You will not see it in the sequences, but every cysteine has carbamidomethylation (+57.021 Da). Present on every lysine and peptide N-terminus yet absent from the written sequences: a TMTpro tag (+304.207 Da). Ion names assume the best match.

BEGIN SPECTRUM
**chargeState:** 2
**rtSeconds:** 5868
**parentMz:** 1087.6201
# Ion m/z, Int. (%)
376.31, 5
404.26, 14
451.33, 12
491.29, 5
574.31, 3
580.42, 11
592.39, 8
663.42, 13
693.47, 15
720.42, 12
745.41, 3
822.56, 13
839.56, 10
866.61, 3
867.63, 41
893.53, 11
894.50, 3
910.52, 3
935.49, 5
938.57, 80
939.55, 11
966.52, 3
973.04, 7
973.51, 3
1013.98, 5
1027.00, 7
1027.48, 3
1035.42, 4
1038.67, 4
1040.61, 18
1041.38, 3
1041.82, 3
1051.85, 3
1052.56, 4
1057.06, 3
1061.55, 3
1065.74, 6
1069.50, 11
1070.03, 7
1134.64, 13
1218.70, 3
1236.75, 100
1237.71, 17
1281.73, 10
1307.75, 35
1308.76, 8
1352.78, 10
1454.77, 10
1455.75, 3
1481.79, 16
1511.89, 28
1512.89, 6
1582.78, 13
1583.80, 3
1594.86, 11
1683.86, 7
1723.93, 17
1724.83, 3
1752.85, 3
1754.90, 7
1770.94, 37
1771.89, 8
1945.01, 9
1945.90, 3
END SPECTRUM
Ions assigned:
- y1 +K, 451.33
- y2 +E, 580.42
- y3 +L, 693.47
- y4 +E, 822.56
- y5 +A, 893.53
- y6 +F, 1040.61
- y8 +PV, 1236.75
- y9 +A, 1307.75
- y10 +F, 1454.77
- y11 +G, 1511.89
- y12 +A, 1582.78
- y13 +T, 1683.86
- y14 +S, 1770.94
- b1 +V, 404.26
- b2 +S, 491.29
- b3 +T, 592.39
- b4 +A, 663.42
- b5 +G, 720.42
- b6 +F, 867.63
- b7 +A, 938.57
- b9 +PV, 1134.64
- b10 +F, 1281.73
- b11 +A, 1352.78
- b12 +E, 1481.79
- b13 +L, 1594.86
- b14 +E, 1723.93
- y8-H2O, 1218.70
- b3-H2O, 574.31
- a1, 376.31
- a6, 839.56
- a7, 910.52
- y5 isotope, 894.50
- b7 isotope, 939.55
- y8 isotope, 1237.71
- y9 isotope, 1308.76
- y10 isotope, 1455.75
- y11 isotope, 1512.89
- y12 isotope, 1583.80
- b14 isotope, 1724.83
- y14 isotope, 1771.89
Rank 1: VSTAGFAPVFAELEK
Confidence: 99%
PTMs: only the fixed ones | Calculated mass: 2173.2280 Da | Cleavages seen: 13 of 14 | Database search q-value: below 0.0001 | Species: Streptomyces formicae | Observed mass: 2173.226 Da

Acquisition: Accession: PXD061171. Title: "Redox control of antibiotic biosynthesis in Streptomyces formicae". Sample organism: Streptomyces formicae. The sample: material: whole-cell biomass; medium: SFM agar; time: 5 days growth. Enzyme: trypsin. The instrument in this experiment was Orbitrap Eclipse; ions were fragmented by CID. Fragment m/z values are accurate only to about 0.5.